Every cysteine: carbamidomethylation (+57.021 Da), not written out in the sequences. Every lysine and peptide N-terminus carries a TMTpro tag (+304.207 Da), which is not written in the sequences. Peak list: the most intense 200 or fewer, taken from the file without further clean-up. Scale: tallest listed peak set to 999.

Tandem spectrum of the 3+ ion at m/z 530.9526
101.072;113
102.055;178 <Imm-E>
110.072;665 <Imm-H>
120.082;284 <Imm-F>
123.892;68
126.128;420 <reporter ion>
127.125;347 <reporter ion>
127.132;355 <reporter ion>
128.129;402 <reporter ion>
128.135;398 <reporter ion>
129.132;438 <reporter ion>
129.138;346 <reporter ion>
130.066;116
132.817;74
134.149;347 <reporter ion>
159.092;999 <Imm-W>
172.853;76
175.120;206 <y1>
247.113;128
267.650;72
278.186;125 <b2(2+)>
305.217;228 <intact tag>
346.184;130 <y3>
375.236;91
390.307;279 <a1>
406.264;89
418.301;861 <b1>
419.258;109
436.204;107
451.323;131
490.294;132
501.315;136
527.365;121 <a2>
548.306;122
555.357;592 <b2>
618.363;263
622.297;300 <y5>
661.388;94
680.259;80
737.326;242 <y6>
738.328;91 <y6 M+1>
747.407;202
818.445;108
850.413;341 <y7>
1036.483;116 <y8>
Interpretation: LHWLDFEGNR - 99%
Elemental formula: C67[13C]7H108N18[15N]2O19; Calculated mass: 1589.8275 Da; Matched intensity: 79%; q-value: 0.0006; Source protein: Relaxin receptor 1 (Rxfp1, Q6R6I7); Position in protein: 249-258; Taxon: Mus musculus; Measured neutral mass: 1589.836 Da

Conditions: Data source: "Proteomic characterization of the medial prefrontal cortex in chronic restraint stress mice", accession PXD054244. Material from Mus musculus was analysed. Recorded for this sample: material: medial prefrontal cortex. Protease used: trypsin. The mass spectrometer used for acquisition was Orbitrap Fusion Lumos.